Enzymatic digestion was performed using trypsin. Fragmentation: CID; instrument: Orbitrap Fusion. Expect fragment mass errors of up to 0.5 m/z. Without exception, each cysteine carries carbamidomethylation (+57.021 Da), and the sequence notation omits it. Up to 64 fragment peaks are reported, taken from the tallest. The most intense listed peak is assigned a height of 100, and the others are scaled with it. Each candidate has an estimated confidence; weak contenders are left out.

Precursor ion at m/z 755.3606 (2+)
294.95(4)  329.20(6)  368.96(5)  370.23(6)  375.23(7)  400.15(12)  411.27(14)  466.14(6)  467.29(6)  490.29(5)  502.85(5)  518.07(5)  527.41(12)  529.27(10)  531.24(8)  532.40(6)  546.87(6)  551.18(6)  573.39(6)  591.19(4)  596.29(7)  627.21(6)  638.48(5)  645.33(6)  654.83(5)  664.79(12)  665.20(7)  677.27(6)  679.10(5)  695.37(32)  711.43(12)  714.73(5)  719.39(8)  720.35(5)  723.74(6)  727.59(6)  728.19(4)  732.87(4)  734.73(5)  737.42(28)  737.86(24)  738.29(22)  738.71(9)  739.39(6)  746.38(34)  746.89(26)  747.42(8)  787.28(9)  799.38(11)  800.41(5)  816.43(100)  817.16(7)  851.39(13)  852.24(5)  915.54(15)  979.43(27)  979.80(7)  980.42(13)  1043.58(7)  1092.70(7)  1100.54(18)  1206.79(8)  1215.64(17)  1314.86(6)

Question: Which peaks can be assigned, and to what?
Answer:
- 375.23: y3
- 591.19: y5
- 851.39: y7
- 979.43: y8
- 1092.70: y9
- 546.87: y9^2
- 531.24: b5
- 573.39: y5-H2O
- 400.15: b4-H2O
- 746.38: precursor-H2O^2
- 852.24: y7 iso1

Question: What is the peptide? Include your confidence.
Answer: TTTNIQIM[Oxidation]TDAER
Reliability: 99%